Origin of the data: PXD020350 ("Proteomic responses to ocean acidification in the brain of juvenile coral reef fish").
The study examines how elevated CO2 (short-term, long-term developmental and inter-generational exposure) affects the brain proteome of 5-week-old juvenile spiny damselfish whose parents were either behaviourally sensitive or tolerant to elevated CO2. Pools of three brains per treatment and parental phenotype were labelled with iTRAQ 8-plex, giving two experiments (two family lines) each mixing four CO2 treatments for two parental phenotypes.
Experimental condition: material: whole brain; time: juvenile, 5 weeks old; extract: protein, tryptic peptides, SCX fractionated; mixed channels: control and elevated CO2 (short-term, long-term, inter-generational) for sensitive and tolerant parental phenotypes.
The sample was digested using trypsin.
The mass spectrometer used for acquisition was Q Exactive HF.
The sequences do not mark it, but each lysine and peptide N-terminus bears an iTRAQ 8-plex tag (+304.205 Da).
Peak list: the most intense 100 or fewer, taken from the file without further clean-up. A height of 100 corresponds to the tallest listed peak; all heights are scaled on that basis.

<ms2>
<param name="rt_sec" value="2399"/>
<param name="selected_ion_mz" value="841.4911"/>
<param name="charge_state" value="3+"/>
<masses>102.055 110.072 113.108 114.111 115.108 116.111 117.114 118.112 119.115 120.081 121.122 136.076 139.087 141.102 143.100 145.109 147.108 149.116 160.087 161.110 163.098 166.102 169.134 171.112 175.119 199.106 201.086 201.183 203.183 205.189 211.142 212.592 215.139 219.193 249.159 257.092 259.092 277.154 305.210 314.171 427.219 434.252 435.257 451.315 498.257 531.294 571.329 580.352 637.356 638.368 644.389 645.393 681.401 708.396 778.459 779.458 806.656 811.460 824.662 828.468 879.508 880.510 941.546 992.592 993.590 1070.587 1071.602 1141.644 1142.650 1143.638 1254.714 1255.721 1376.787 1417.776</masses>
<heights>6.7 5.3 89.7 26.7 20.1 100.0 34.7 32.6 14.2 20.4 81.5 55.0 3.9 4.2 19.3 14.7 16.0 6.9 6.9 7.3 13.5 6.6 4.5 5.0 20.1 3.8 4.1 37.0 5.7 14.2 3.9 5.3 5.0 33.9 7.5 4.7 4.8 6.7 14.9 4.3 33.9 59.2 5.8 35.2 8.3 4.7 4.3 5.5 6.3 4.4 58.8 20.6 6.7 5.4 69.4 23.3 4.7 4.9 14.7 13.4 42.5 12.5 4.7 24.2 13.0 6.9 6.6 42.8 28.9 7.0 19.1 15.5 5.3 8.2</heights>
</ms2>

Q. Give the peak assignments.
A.
m/z 451.315: y1
m/z 580.352: y2
m/z 681.401: y3
m/z 778.459: y4
m/z 879.508: y5
m/z 992.592: y6
m/z 434.252: b1
m/z 531.294: b2
m/z 644.389: b3
m/z 828.468: b5
m/z 941.546: b6
m/z 1070.587: b7
m/z 1141.644: b8
m/z 1254.714: b9
m/z 1417.776: b10
m/z 171.112: internal TP-28
m/z 199.106: internal TP
m/z 201.086: internal EA
m/z 211.142: internal PL
m/z 215.139: internal IT
m/z 249.159: internal IY-28
m/z 277.154: internal IY
m/z 314.171: internal LEA
m/z 427.219: internal PSLE
m/z 102.055: E immonium
m/z 136.076: Y immonium
m/z 305.210: tag ion
m/z 113.108: tag reporter
m/z 114.111: tag reporter
m/z 115.108: tag reporter
m/z 116.111: tag reporter
m/z 117.114: tag reporter
m/z 118.112: tag reporter
m/z 119.115: tag reporter
m/z 121.122: tag reporter
m/z 435.257: b1 isotope
m/z 645.393: b3 isotope
m/z 779.458: y4 isotope
m/z 880.510: y5 isotope
m/z 993.590: y6 isotope
m/z 1142.650: b8 isotope
m/z 1255.721: b9 isotope

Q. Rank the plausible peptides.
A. EPLPSLEAIYLITPTEK - 0.99

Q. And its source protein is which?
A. Syntaxin-binding protein 1 (A0A3Q1FD72), residues 66 to 82; it is shared, with other genes numbering 1.

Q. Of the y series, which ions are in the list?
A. y1, y2, y3, y4, y5 and y6.